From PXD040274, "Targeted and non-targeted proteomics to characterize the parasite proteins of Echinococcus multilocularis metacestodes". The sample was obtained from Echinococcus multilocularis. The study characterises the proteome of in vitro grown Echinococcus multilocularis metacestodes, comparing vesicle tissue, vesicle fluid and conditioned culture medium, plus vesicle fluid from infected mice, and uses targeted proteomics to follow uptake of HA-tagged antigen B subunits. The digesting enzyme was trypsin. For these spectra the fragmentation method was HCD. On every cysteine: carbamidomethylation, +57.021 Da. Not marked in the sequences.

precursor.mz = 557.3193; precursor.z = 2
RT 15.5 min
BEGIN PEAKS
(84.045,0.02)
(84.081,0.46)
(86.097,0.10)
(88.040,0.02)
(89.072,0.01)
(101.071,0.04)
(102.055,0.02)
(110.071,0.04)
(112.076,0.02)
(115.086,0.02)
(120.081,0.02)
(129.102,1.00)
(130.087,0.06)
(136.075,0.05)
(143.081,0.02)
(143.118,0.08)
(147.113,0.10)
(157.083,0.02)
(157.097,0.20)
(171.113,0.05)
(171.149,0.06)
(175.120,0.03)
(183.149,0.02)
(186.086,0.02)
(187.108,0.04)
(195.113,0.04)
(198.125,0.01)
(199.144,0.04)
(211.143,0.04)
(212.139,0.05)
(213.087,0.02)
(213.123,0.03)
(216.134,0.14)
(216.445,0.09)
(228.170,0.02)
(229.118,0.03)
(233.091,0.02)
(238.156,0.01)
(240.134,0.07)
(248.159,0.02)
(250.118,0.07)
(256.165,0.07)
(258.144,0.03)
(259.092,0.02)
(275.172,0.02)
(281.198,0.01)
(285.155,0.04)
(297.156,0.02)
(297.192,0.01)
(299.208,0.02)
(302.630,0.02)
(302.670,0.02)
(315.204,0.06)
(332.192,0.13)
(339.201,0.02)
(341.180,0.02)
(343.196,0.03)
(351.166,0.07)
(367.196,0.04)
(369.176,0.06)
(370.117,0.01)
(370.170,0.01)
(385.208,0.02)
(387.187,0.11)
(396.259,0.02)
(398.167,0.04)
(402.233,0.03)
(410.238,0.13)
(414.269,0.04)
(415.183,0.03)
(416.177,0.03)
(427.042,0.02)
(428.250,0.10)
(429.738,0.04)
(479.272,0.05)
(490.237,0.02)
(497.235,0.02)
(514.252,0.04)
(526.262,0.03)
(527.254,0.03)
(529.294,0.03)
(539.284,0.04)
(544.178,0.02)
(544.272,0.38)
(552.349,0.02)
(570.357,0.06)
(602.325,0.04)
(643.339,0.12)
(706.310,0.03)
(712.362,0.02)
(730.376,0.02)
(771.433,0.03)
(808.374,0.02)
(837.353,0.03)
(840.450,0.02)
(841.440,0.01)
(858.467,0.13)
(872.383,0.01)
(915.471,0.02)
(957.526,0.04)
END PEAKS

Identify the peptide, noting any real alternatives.
GVVSKVPDGQK, 99%

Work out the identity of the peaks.
84.045: imm. Q-NH3 | 84.081: imm. K-NH3 | 88.040: imm. D | 101.071: imm. Q | 129.102: a2 | 130.087: y1-NH3 | 147.113: y1 | 157.097: b2 | 171.149: int(VV-CO) | 186.086: int(GQ) | 187.108: int(VS) | 198.125: int(SK-H2O) | 199.144: int(VV) | 213.087: int(PD) | 216.134: int(SK) | 228.170: a3 | 238.156: b3-H2O | 256.165: b3 | 258.144: y2-NH3 | 275.172: y2 | 315.204: a4 | 332.192: y3 | 343.196: b4 | 369.176: int(VPDG) | 398.167: int(PDGQ) | 414.269: int(VVSK) | 429.738: y8++ | 479.272: y9++ | 526.262: y5-H2O | 544.272: y5 | 552.349: b6-H2O | 570.357: b6 | 643.339: y6 | 771.433: y7 | 840.450: y8-H2O | 841.440: y8-NH3 | 858.467: y8 | 957.526: y9

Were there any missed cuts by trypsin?
1; cleavage was missed after K5.

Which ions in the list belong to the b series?
b2, b3, b4 and b6.